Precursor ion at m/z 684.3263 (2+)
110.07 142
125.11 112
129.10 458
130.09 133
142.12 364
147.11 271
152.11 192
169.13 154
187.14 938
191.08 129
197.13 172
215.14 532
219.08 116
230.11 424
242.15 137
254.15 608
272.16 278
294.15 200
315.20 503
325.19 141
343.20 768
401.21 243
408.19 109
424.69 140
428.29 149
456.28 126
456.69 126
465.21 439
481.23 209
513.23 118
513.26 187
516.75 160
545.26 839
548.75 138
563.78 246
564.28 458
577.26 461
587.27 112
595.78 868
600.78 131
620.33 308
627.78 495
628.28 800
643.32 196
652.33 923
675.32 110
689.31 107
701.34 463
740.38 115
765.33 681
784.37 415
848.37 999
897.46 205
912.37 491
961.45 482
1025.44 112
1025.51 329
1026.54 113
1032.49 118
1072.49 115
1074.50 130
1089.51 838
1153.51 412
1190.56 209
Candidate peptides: {"LTGAIM(+15.99)HYGNM(+15.99)K": 0.99}
Modifications: oxidation on M6 and oxidation on M11
Precursor mass error: +0.5 ppm
Bond coverage: 11 of 11
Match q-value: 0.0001
Source protein: Myosin-6 (MYH6, P13533)
Position in protein: 353-364
Taxon: Homo sapiens
Precursor neutral mass: 1366.638 Da
Stretches of unproven order: none
Explained peaks:
110.07	H immonium
129.10	y1-H2O
130.09	y1-NH3
147.11	y1
187.14	a2
197.13	b2-H2O
215.14	b2
230.11	int. TGA
242.15	int. GAI
254.15	b3-H2O
272.16	b3
294.15	y2
315.20	a4
325.19	b4-H2O
343.20	b4
401.21	y4-CH4SO
408.19	y3
424.69	y7-CH4SO^2
428.29	a5
456.28	b5
456.69	y7^2
465.21	y4
481.23	y8-CH4SO^2
513.23	y8^2
516.75	y9-CH4SO^2
545.26	y10-CH4SO^2
548.75	y9^2
564.28	y5-CH4SO
577.26	y10^2
595.78	y11-CH4SO^2
627.78	y11^2
628.28	y5
652.33	precursor-CH4SO^2
675.32	precursor-H2O^2
701.34	y6-CH4SO
740.38	b7
765.33	y6
848.37	y7-CH4SO
912.37	y7
961.45	y8-CH4SO
1032.49	y9-CH4SO
1074.50	b10
1089.51	y10-CH4SO
1153.51	y10
1190.56	y11-CH4SO

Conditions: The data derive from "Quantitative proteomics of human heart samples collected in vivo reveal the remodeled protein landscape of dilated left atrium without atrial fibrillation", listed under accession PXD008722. The biological material was derived from Homo sapiens. The sample: material: right atrium biopsy; clinical group: mitral valve regurgitation; fraction: 2. Enzymatic digestion was performed using trypsin. Instrument = Q Exactive; fragmentation = HCD.